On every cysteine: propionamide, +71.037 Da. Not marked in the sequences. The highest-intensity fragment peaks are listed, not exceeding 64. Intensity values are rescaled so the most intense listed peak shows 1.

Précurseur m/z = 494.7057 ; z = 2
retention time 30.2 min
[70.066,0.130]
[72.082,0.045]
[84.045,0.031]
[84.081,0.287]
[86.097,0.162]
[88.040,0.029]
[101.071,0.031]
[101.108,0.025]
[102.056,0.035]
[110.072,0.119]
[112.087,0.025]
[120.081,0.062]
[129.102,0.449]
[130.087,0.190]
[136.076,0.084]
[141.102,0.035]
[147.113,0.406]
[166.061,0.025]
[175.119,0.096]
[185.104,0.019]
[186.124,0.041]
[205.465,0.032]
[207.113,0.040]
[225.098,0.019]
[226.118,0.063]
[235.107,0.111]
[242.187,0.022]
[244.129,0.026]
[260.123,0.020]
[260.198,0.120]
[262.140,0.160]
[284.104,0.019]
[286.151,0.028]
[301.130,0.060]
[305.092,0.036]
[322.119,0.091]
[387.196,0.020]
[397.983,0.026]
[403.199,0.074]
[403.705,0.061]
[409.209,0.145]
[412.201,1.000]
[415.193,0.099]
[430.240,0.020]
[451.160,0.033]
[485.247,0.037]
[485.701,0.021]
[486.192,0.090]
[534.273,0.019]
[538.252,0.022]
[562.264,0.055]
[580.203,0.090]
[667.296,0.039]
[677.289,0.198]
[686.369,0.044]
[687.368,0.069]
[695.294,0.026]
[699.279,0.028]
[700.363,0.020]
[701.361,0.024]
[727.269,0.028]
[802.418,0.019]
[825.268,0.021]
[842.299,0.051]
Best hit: CFEEFDK
Assignment confidence: low, 50%
Alternative assignments: CFEEDFK - very low, 25%
Two adjacent residues could be the other way round.
Measured neutral mass: 987.397 Da
Marked peaks (top candidate): 84.045 Imm-E-H2O; 84.081 Imm-K-NH3; 88.040 Imm-D; 101.108 Imm-K; 102.056 Imm-E; 120.081 Imm-F; 129.102 y1-H2O; 130.087 y1-NH3; 147.113 y1; 244.129 y2-H2O; 262.140 y2; 322.119 b2; 409.209 y3; 451.160 b3; 485.701 prec-H2O++; 486.192 prec-NH3++; 538.252 y4; 580.203 b4; 667.296 y5; 699.279 a5; 727.269 b5; 842.299 b6

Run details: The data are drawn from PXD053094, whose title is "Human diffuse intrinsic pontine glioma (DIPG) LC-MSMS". Sample source (organism): Homo sapiens. Sample details: material: anti-Flag immunoprecipitate from whole-cell lysate; extract: Flag affinity pull-down, SDS-PAGE gel bands. Digestion was done with trypsin. MS/MS on Q Exactive HF, fragmentation by HCD.